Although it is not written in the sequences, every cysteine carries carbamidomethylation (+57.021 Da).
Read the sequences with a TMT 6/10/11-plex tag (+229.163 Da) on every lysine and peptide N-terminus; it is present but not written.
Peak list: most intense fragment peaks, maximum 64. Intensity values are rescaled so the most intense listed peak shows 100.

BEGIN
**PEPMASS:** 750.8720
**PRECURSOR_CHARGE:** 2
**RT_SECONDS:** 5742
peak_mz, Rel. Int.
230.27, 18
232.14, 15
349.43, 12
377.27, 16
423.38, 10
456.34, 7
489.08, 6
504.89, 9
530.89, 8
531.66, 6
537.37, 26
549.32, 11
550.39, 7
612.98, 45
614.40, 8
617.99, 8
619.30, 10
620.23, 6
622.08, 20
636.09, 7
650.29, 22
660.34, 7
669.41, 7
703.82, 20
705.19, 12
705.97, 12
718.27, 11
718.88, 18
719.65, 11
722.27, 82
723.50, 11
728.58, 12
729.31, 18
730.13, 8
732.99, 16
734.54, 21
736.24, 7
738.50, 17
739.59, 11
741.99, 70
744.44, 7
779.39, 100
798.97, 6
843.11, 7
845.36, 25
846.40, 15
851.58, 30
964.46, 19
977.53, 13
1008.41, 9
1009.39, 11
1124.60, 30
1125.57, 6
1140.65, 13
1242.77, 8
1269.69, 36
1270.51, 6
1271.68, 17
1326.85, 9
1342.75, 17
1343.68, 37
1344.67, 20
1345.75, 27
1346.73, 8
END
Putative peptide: FCLEPTYEGR
Assignment confidence: 99%
PTMs: only the fixed ones | Chemical formula: C64[13C]4H102N15[15N]O20S | Intensity explained: 44% | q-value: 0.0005 | From protein: Cilia- and flagella-associated protein 61 (PAPYR_197, A0ABQ8UVQ4) | Neutral mass: 1499.729 Da | Order not fixed by the main ion series: P5-T6, G9-R10
Peaks accounted for: 232.14 -> y(2), 349.43 -> a(1), 377.27 -> b(1), 537.37 -> b(2), 650.29 -> b(3), 722.27 -> y(6), 741.99 -> parent-H2O^2, 779.39 -> b(4), 851.58 -> y(7), 964.46 -> y(8), 977.53 -> b(6), 1124.60 -> y(9), 1125.57 -> y(9)+i, 1140.65 -> b(7), 1269.69 -> b(8), 1270.51 -> b(8)+i

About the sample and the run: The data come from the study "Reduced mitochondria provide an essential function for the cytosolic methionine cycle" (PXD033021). The biological source of the sample is Paratrimastix pyriformis. Recorded for this sample: material: cells; tmt channels: differential centrifugation subcellular fractions (LOPIT). For digestion, trypsin was used. MS/MS on Orbitrap Fusion, fragmentation by CID. Low-resolution MS/MS; allow 0.5 m/z on fragment masses.